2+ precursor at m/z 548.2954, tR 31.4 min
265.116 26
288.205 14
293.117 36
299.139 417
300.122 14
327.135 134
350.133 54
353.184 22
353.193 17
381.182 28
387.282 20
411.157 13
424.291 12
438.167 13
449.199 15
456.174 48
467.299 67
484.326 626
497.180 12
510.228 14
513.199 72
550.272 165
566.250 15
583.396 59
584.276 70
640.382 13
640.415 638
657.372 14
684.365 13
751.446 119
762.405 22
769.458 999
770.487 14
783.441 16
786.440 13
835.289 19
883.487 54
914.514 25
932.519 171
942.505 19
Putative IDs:
- YYEGVPVIR (prob. 99%)
Neutral mass: 1094.576 Da
Order not shown by the fragments: P6-V7, I8-R9
Assigned peaks: y2 at 288.205; a2 at 299.139; b2 at 327.135; internal YEG at 350.133; b3-H2O at 438.167; b3 at 456.174; y4-NH3 at 467.299; y4 at 484.326; b4 at 513.199; y5 at 583.396; y6 at 640.415; y7-H2O at 751.446; y7 at 769.458; y8-H2O at 914.514; y8 at 932.519

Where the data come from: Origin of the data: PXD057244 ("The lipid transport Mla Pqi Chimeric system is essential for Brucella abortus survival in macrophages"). The sample is from Brucella abortus. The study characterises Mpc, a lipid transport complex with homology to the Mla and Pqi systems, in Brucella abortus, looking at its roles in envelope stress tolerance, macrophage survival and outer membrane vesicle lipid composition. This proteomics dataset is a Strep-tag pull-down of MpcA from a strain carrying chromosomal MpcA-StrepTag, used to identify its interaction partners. Experimental condition: material: cell lysate; extract: Strep-tag affinity pull-down of MpcA (MagStrep XT beads). The proteins were cleaved with trypsin. Recorded on timsTOF Pro.